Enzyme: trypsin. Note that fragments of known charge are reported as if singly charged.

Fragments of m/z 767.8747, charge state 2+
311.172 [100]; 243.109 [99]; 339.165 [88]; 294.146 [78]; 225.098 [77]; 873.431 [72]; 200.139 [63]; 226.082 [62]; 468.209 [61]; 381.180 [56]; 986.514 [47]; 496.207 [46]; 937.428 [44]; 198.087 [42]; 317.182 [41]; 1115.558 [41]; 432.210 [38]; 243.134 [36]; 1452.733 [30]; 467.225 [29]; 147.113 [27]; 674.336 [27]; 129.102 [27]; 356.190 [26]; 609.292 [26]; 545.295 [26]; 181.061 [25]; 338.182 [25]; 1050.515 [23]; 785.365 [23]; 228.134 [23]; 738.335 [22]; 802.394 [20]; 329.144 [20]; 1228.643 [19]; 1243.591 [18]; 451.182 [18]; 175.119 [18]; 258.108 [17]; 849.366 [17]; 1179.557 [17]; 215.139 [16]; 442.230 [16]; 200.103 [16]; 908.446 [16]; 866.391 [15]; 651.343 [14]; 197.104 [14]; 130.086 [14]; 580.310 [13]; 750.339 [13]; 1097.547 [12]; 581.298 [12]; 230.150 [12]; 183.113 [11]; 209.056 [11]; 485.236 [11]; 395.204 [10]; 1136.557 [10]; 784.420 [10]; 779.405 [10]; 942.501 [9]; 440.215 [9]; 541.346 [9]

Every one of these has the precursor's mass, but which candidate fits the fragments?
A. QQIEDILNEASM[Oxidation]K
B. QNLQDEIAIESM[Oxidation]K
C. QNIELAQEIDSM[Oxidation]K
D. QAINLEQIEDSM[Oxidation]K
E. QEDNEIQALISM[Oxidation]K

Option C, QNIELAQEIDSM[Oxidation]K.

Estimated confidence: almost certain, 99%
Peak identities: y1-H2O+ 129.102, y1-NH3+ 130.086, y1+ 147.113, internal AQ 200.103, internal NI-CO 200.139, internal IE-CO 215.139, b2-H2O+ 225.098, b2-NH3+ 226.082, internal NI 228.134, y2-CH4SO+ 230.150, b2+ 243.109, internal IE 243.134, internal QE 258.108, y2+ 294.146, y3-CH4SO+ 317.182, internal AQE 329.144, b3-H2O+ 338.182, b3-NH3+ 339.165, b3+ 356.190, y3+ 381.180, y4-CH4SO+ 432.210, internal ELAQ 442.230, b4-H2O+ 467.225, b4-NH3+ 468.209, b4+ 485.236, y4+ 496.207, y5-CH4SO+ 545.295, b5-H2O+ 580.310, b5-NH3+ 581.298, y5+ 609.292, b6-H2O+ 651.343, y6-CH4SO+ 674.336, y6+ 738.335, b7-H2O+ 779.405, y7-CH4SO+ 802.394, y7-NH3+ 849.366, y7+ 866.391, y8-CH4SO+ 873.431, b8-H2O+ 908.446, y8+ 937.428, y9-CH4SO+ 986.514, y9+ 1050.515, y10-CH4SO+ 1115.558, b10-H2O+ 1136.557, y10+ 1179.557, y11-CH4SO+ 1228.643